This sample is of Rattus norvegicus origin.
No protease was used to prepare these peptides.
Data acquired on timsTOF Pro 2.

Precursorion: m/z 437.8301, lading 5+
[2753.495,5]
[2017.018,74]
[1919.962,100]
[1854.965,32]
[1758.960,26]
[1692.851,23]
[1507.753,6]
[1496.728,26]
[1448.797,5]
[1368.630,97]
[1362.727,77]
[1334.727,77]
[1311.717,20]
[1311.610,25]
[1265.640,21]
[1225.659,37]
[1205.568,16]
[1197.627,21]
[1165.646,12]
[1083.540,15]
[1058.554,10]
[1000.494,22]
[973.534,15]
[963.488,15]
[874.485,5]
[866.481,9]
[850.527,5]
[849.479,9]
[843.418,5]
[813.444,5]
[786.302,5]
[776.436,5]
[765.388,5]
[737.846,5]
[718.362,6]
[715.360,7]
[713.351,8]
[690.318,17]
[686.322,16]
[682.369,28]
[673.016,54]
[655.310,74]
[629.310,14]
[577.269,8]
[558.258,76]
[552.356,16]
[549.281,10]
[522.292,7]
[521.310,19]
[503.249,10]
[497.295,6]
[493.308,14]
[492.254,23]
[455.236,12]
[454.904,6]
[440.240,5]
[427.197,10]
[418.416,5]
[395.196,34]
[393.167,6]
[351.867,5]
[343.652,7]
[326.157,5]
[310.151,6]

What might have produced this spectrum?
1. APPARPVKGAYREHPYGRY	firm

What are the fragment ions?
395.196  y3
558.258  y4
655.310  y5
1311.610  y10
1368.630  y11
1496.728  y12
1692.851  y14
1919.962  y16
2017.018  y17
673.016  y17^3+
1000.494  y17-NH3^2+
521.310  int. PARPV

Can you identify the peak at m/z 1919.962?
The ion observed at m/z 1919.962 is y16. It represents the last 16 residues (ARPVKGAYREHPYGRY), charge 1+.

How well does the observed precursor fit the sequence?
Computed m/z 437.8341, giving -9.1 ppm error.

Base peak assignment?
The m/z 1919.962 peak is y16, meaning the last 16 residues (ARPVKGAYREHPYGRY), charge 1+.

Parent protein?
KH domain-containing, RNA-binding, signal transduction-associated protein 1 (Khdrbs1, Q91V33), residues 425 to 443.